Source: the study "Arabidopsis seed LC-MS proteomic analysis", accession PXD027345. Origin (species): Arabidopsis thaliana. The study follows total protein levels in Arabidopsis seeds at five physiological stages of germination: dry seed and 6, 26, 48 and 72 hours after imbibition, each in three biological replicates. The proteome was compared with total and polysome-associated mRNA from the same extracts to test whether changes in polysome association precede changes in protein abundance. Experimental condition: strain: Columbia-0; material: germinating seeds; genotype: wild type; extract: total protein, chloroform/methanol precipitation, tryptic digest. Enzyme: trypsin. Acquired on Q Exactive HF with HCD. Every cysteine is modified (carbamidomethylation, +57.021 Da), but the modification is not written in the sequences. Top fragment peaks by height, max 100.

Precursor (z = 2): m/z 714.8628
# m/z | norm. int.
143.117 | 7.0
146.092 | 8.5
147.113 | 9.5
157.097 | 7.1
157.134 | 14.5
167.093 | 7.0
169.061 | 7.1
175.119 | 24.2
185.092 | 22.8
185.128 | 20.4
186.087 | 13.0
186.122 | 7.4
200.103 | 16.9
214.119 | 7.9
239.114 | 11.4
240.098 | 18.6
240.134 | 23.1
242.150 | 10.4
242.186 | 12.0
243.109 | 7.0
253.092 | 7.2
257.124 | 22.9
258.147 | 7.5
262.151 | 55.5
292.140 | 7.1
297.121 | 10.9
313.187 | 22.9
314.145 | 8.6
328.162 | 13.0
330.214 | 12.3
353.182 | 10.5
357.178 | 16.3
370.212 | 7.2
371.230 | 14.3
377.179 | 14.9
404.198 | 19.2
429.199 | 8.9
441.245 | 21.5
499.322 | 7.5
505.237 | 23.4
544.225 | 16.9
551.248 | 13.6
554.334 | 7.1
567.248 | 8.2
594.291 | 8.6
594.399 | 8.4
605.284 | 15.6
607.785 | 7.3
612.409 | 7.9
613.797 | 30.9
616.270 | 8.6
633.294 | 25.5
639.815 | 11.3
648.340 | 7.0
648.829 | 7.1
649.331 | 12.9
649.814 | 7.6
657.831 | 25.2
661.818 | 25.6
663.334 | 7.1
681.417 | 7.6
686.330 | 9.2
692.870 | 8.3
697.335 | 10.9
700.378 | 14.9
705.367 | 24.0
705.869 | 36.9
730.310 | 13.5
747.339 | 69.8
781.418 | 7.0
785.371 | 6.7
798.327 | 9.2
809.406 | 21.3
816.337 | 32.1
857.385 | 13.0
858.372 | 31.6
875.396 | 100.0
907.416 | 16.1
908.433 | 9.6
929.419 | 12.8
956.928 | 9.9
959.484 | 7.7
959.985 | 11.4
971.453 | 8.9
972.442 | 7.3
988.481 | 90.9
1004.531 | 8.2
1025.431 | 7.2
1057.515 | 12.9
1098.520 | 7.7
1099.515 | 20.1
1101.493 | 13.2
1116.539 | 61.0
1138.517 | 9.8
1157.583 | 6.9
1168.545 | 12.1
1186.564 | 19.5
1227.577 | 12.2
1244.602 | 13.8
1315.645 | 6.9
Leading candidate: LAQQLQNQQDSR
Match probability: 99%
Other possibilities: none found
Modified residues: none; Calculated monoisotopic mass: 1427.7117 Da; Error: -0.5 ppm; Intensity explained: 49%; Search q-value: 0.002; Measured neutral mass: 1427.711 Da; Peptide ends: one end was not made by the enzyme; Residues whose order the peaks leave open: none
Marked peaks: y7 = 875.396; y8 = 988.481; y6 = 747.339; y9 = 1116.539; y2 = 262.151; y7-NH3 = 858.372; y10-H2O^2 = 613.797; y5 = 633.294; y1 = 175.119; y4 = 505.237; b3 = 313.187; int. QQ = 257.124; b4 = 441.245; b2 = 185.128; y9-NH3 = 1099.515; int. AQ = 200.103; y3 = 377.179; a2 = 157.134; y10 = 1244.602; y6-NH3 = 730.310; y7-H2O = 857.385; int. AQQ = 328.162; y10-NH3 = 1227.577; int. QL = 242.150; y8-NH3 = 971.453; y7-H2O^2 = 429.199; y5-NH3 = 616.270; y9-H2O = 1098.520; y11-NH3^2 = 649.814; b5 = 554.334; int. QN = 243.109; y11 = 1315.645